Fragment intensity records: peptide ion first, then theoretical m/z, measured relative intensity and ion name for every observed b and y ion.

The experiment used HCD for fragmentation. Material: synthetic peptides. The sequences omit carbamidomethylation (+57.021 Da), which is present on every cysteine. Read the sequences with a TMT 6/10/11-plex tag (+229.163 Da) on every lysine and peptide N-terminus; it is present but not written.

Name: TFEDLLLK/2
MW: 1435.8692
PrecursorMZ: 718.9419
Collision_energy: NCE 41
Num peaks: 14
331.22 22 b(1)
376.28 33 y(1)
478.29 10 b(2)
489.36 25 y(2)
602.44 17 y(3)
607.33 14 b(3)
715.53 20 y(4)
722.36 100 b(4)
830.55 5 y(5)
835.44 40 b(5)
948.52 35 b(6)
959.60 6 y(6)
1061.61 7 b(7)
1106.67 8 y(7)

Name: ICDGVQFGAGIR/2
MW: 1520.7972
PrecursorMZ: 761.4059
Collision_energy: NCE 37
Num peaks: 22
175.12 43 y(1)
288.20 3 y(2)
343.25 30 b(1)
345.22 5 y(3)
416.26 4 y(4)
473.28 8 y(5)
503.28 10 b(2)
590.28 1 y(11) 2+
618.31 49 b(3)
620.35 10 y(6)
675.33 23 b(4)
748.41 8 y(7)
774.40 28 b(5)
847.48 4 y(8)
902.46 34 b(6)
904.50 100 y(9)
1019.53 13 y(10)
1049.53 9 b(7)
1106.55 12 b(8)
1177.59 9 b(9)
1179.56 41 y(11)
1234.61 15 b(10)

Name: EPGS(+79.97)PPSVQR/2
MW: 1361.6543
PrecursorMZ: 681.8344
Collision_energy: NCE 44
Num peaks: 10
175.12 47 y(1)
303.18 7 y(2)
342.20 2 y(6) 2+
359.21 100 b(1)
402.25 4 y(3)
456.27 8 b(2)
489.28 4 y(4)
513.29 14 b(3)
586.33 13 y(5)
683.38 53 y(6)

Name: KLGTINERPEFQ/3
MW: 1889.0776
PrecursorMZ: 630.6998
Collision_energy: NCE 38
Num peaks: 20
147.08 83 y(1)
294.14 55 y(2)
294.22 89 b(1) 2+
350.76 41 b(2) 2+
379.27 51 b(3) 2+
429.79 100 b(4) 2+
486.34 51 b(5) 2+
520.24 47 y(4)
543.36 70 b(6) 2+
587.43 23 b(1)
607.88 88 b(7) 2+
676.34 29 y(5)
685.93 17 b(8) 2+
798.98 21 b(10) 2+
805.38 14 y(6)
919.43 41 y(7)
1032.51 21 y(8)
1133.56 14 y(9)
1190.58 35 y(10)
1303.66 32 y(11)

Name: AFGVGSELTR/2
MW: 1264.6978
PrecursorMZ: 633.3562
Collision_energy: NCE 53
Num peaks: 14
175.12 84 y(1)
276.17 16 y(2)
301.21 70 b(1)
389.25 19 y(3)
448.28 36 b(2)
505.30 100 b(3)
518.29 4 y(4)
604.37 26 b(4)
605.33 4 y(5)
661.39 37 b(5)
662.35 5 y(6)
748.42 14 b(6)
818.44 6 y(8)
877.46 8 b(7)

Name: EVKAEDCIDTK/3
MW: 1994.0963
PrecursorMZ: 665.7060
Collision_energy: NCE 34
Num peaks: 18
359.21 11 b(1)
376.28 11 y(1)
408.27 7 b(3) 2+
443.79 7 b(4) 2+
458.28 4 b(2)
477.32 48 y(2)
508.31 19 b(5) 2+
565.83 100 b(6) 2+
592.35 22 y(3)
645.84 22 b(7) 2+
702.38 11 b(8) 2+
705.43 7 y(4)
759.90 48 b(9) 2+
769.42 7 y(9) 2+
810.42 4 b(10) 2+
818.95 11 y(10) 2+
865.47 26 y(5)
980.49 7 y(6)

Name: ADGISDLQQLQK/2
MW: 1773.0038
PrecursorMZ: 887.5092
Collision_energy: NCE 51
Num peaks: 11
301.21 32 b(1)
376.28 20 y(1)
416.23 100 b(2)
473.26 64 b(3)
504.33 9 y(2)
586.34 19 b(4)
617.42 5 y(3)
673.37 11 b(5)
788.40 66 b(6)
901.48 4 b(7)
1029.54 2 b(8)

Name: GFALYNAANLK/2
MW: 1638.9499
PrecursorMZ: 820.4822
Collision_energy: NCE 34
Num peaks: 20
287.19 30 b(1)
376.28 86 y(1)
434.26 55 b(2)
489.36 39 y(2)
505.30 96 b(3)
603.40 47 y(3)
618.38 100 b(4)
674.44 46 y(4)
745.48 40 y(5)
781.44 58 b(5)
859.52 67 y(6)
895.49 46 b(6)
966.52 38 b(7)
1022.58 62 y(7)
1037.56 28 b(8)
1135.67 31 y(8)
1151.60 32 b(9)
1206.70 22 y(9)
1264.69 22 b(10)
1353.77 8 y(10)

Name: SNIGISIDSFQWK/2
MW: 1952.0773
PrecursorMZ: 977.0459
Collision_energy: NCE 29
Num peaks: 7
376.28 67 y(1)
431.25 33 b(2)
544.33 67 b(3)
562.36 33 y(2)
714.43 67 b(5)
924.51 100 y(5)
1029.58 67 b(8)

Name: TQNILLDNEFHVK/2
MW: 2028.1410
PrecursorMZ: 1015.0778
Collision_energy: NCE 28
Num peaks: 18
376.28 100 y(1)
459.28 23 b(2)
475.34 46 y(2)
573.32 33 b(3)
612.40 27 y(3)
686.40 46 b(4)
759.47 25 y(4)
777.91 16 b(11) 2+
799.49 36 b(5)
827.44 27 b(12) 2+
912.57 33 b(6)
1002.56 65 y(6)
1027.60 71 b(7)
1117.58 25 y(7)
1230.67 21 y(8)
1343.75 29 y(9)
1554.81 22 b(11)
1653.88 17 b(12)

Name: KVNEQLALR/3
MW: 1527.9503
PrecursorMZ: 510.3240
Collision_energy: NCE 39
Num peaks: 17
175.12 65 y(1)
288.20 38 y(2)
294.22 18 b(1) 2+
343.75 10 b(2) 2+
359.24 7 y(3)
400.77 18 b(3) 2+
465.29 33 b(4) 2+
472.32 8 y(4)
529.32 100 b(5) 2+
585.87 60 b(6) 2+
587.43 3 b(1)
600.38 15 y(5)
621.38 54 b(7) 2+
677.93 13 b(8) 2+
729.43 8 y(6)
843.47 9 y(7)
942.54 10 y(8)

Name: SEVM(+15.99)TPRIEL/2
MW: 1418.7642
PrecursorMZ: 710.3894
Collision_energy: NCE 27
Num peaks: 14
317.20 18 b(1)
374.23 6 y(3)
446.24 38 b(2)
523.78 38 b(7) 2+
545.31 12 b(3)
580.32 11 b(8) 2+
627.38 34 y(5)
644.84 100 b(9) 2+
692.35 17 b(4)
728.43 9 y(6)
793.40 28 b(5)
875.47 9 y(7)
974.53 13 y(8)
1103.58 7 y(9)